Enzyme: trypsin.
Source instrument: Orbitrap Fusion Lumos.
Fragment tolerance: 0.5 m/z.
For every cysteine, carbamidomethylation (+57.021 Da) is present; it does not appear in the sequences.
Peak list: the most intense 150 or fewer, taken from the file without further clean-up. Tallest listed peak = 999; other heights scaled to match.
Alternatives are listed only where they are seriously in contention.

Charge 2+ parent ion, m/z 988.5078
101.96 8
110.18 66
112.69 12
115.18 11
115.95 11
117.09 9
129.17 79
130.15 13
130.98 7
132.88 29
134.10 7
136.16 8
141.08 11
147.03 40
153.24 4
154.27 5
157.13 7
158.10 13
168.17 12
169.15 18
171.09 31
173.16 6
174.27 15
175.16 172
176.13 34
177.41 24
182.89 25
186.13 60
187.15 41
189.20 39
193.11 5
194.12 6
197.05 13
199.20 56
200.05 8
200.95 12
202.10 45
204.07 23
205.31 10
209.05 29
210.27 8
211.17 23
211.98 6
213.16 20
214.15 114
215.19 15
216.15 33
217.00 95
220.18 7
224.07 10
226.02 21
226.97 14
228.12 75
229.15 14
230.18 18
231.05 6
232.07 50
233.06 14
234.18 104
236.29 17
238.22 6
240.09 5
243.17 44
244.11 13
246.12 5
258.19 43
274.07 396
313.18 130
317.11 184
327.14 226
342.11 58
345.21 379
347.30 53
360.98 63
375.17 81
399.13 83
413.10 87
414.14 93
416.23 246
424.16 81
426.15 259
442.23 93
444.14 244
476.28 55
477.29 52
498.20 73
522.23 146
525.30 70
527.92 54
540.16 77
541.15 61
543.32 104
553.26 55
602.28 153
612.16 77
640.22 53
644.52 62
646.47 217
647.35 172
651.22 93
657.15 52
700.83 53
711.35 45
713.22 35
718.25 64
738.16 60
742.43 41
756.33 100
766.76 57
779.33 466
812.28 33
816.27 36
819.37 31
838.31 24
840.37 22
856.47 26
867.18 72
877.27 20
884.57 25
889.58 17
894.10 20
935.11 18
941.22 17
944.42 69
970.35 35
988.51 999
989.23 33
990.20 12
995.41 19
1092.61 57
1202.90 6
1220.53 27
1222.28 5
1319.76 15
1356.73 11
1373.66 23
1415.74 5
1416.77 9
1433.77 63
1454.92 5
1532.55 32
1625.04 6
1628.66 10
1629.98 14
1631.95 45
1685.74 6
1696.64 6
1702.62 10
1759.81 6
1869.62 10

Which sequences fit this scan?
SEGAVVNVQPTDKEFTVR
Confidence: 0.99

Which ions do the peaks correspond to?
y1-NH3+ 158.10, y1+ 175.16, a2+ 189.20, b2-H2O+ 199.20, b2+ 217.00, b3+ or y2+ 274.07, a4+ 317.11, b4-H2O+ 327.14, b4+ 345.21, y3+ 375.17, a5+ 416.23, b5-H2O+ 426.15, b5+ 444.14, y4+ 522.23, b6-H2O+ 525.30, b6+ 543.32, b7-NH3+ 640.22, y5+ 651.22, b7+ 657.15, b8-H2O+ 738.16, b8+ 756.33, y13++ 766.76, y6+ 779.33, a9+ 856.47, y7-NH3+ 877.27, b9+ 884.57, y8+ 995.41, y9+ 1092.61, y10+ 1220.53, y11+ 1319.76, y12+ 1433.77, y14+ 1631.95

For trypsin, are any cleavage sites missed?
Missed cleavage count: 1; located after K13.

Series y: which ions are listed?
y1, y3, y4, y5, y6, y8, y9, y10, y11, y12, y13 and y14.

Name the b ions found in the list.
b2, b4, b5, b6, b7, b8 and b9.